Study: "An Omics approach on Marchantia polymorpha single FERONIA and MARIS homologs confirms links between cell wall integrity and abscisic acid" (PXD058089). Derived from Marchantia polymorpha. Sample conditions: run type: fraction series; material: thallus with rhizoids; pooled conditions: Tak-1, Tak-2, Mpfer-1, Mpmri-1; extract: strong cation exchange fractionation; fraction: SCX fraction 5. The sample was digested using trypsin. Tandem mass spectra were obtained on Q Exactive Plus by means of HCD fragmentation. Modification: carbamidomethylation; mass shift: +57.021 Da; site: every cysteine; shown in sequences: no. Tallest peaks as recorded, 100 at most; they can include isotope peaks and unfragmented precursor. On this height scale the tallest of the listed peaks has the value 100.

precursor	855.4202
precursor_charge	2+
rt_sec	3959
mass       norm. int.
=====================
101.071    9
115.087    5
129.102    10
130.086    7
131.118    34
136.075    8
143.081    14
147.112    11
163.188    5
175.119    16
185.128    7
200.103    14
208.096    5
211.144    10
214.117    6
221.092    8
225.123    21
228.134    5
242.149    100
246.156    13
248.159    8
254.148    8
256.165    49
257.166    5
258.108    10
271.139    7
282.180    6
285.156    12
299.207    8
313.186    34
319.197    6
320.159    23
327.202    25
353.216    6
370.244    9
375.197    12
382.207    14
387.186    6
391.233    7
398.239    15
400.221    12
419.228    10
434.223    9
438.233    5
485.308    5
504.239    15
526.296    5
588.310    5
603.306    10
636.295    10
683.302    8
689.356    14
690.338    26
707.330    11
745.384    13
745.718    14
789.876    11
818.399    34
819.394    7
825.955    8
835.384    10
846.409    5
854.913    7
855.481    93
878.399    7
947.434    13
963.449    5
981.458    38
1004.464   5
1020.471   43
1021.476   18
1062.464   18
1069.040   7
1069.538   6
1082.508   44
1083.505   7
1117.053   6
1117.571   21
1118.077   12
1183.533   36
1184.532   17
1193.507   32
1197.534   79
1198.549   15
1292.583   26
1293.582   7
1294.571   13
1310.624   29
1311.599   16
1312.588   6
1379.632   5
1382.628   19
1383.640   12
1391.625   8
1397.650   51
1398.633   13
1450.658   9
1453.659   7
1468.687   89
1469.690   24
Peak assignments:
175.119  y1
246.156  y2
375.197  y3
504.239  y4
603.306  y5
690.338  y6
818.399  y7
981.458  y8
1082.508  y9
1197.534  y10
1310.624  y11
1397.650  y12
1468.687  y13
242.149  b2
313.186  b3
400.221  b4
963.449  y8-H2O
1379.632  y12-H2O
789.876  y14-H2O++
225.123  b2-NH3
382.207  b4-H2O
846.409  precursor-H2O++
200.103  int(QA)
387.186  int(ASLD)
101.071  imm(Q)
136.075  imm(Y)
1083.505  y9 iso1
1469.690  y13 iso1
Peptide candidates:
1) LQASLDTYQSVEEAR - 99%
Modifications: none | Elemental formula: C72H116N20O28 | Calculated mass: 1708.8268 Da | Error: -0.6 ppm | Bond coverage: 13 of 14 | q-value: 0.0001 | From protein: Uncharacterized protein (AXG93_903s1110, A0A176VZB9) | Species: Marchantia polymorpha | Neutral mass: 1708.826 Da | Order not shown by the fragments: L1-Q2
Probable co-eluting peptide: YGVVVMDEETGEVQR/2 at m/z 855.90, with b2 221.092, b3 320.159, b4 419.228, y5 588.310, y6 689.356, y8 947.434, y9 1062.464, y10 1193.507, y11 1292.583